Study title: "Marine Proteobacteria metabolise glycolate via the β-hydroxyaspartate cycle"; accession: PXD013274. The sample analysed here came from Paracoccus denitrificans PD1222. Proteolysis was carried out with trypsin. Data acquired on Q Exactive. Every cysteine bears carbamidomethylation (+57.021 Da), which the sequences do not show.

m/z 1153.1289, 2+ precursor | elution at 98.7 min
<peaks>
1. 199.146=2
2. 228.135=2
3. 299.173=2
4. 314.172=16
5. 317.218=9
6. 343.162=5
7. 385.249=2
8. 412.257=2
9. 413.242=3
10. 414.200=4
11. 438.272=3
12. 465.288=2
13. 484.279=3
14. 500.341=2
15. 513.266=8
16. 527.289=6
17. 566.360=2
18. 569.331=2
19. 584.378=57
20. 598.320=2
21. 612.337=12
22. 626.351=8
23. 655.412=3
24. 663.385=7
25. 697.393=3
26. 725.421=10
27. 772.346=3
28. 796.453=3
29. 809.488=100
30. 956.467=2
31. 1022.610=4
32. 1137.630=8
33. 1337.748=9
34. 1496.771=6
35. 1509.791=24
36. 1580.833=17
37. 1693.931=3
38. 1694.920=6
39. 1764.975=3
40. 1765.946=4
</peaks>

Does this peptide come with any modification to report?
No reportable modification.

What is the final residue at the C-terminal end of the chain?
K, that is, lysine.

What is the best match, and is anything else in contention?
VVDVQALAGDSIDNVPGAPGIGIK (very strong)

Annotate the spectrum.
m/z 317.218: y3
m/z 584.378: y6
m/z 655.412: y7
m/z 809.488: y9
m/z 1022.610: y11
m/z 1137.630: y12
m/z 1337.748: y14
m/z 1509.791: y16
m/z 1580.833: y17
m/z 1693.931: y18
m/z 1764.975: y19
m/z 199.146: b2
m/z 314.172: b3
m/z 413.242: b4
m/z 612.337: b6
m/z 725.421: b7
m/z 796.453: b8
m/z 1496.771: b15
m/z 385.249: a4
m/z 228.135: internal VQ
m/z 299.173: internal VQA
m/z 343.162: internal DVQ
m/z 412.257: internal VQAL
m/z 414.200: internal DVQA
m/z 438.272: internal PGIGI

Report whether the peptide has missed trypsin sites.
None.

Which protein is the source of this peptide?
DNA polymerase I (polA, A1B356), residues 183 to 206.

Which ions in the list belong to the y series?
y3, y6, y7, y9, y11, y12, y14, y16, y17, y18 and y19.

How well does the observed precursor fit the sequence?
Using the theoretical m/z of 1153.1235, one obtains an error of +4.6 ppm.